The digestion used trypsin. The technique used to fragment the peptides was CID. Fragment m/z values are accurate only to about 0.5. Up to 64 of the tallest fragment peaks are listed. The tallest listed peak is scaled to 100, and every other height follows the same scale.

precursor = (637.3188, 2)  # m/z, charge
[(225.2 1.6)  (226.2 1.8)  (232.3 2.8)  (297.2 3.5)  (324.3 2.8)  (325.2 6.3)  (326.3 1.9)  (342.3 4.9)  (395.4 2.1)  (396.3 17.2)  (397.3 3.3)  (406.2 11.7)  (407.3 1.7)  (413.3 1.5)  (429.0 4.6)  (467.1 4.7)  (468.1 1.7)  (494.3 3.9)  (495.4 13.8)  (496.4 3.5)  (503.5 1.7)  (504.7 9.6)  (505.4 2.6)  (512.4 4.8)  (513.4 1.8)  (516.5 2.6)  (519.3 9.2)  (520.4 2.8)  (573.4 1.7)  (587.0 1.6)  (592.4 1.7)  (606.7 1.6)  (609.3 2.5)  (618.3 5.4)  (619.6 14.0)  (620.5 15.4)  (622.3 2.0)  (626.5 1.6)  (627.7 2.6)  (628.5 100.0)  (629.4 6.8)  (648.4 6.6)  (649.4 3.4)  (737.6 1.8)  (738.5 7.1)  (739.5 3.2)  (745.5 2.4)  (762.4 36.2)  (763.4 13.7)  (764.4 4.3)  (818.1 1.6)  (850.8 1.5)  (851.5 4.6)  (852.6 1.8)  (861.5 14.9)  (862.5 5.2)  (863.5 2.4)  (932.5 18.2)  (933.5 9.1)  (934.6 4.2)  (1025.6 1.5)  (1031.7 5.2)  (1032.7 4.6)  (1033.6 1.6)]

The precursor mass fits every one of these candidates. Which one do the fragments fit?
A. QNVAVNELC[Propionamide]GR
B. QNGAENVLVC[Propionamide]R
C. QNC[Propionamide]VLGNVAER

The answer is A, QNVAVNELC[Propionamide]GR. b and y ions matched to peaks: 16 for A, 3 for B and 5 for C.

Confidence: 0.90
Peaks accounted for: 232.3 (y2) | 406.2 (y3) | 519.3 (y4) | 648.4 (y5) | 762.4 (y6) | 861.5 (y7) | 932.5 (y8) | 1031.7 (y9) | 516.5 (y9^2) | 342.3 (b3) | 512.4 (b5) | 745.5 (y6-NH3) | 226.2 (b2-NH3) | 324.3 (b3-H2O) | 325.2 (b3-NH3) | 395.4 (b4-H2O) | 396.3 (b4-NH3) | 494.3 (b5-H2O) | 495.4 (b5-NH3) | 609.3 (b6-NH3) | 738.5 (b7-NH3) | 851.5 (b8-NH3) | 628.5 (precursor-H2O^2) | 397.3 (b4-NH3 13C) | 407.3 (y3 13C) | 496.4 (b5-NH3 13C) | 513.4 (b5 13C) | 520.4 (y4 13C) | 649.4 (y5 13C) | 739.5 (b7-NH3 13C) | 763.4 (y6 13C) | 852.6 (b8-NH3 13C) | 862.5 (y7 13C) | 933.5 (y8 13C)